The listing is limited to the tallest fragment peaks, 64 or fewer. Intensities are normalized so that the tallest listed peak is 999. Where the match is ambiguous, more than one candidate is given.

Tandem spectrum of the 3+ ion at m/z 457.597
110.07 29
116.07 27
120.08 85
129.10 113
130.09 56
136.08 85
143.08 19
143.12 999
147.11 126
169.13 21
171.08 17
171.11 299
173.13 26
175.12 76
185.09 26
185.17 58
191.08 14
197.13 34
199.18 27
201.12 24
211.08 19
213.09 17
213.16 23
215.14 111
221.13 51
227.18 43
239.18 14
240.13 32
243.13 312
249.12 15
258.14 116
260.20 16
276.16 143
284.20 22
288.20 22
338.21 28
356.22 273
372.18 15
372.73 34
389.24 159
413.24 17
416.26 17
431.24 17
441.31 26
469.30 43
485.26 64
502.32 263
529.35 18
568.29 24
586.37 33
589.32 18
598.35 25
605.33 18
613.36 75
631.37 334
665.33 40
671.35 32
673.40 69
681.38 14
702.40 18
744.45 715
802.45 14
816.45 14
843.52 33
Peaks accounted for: 175.12 y1 +R | 288.20 y2 +L | 529.35 y5 +AGI | 586.37 y6 +G | 673.40 y7 +S | 171.11 b2 +AV | 143.12 a2 | 240.13 internal LSG-H2O | 258.14 internal LSG | 284.20 internal GIL
Plausible peptides:
- AVNTQALSGAGILR: 90%
Mods: none
Monoisotopic mass: 1369.7678 Da
Bonds covered: 6 of 13
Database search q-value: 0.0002
From protein: Sorting nexin-2 (SNX2, O60749)
Position in protein: 270-283
Protein's organism: Homo sapiens
Measured neutral mass: 1369.769 Da

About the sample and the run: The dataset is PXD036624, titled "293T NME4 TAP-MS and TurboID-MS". Sample source (organism): Homo sapiens. Experimental condition: strain: HEK293T; material: cells; treatment: bait: NME4. Protein digestion was performed with trypsin. The instrument was Q Exactive HF, and the fragmentation method was HCD.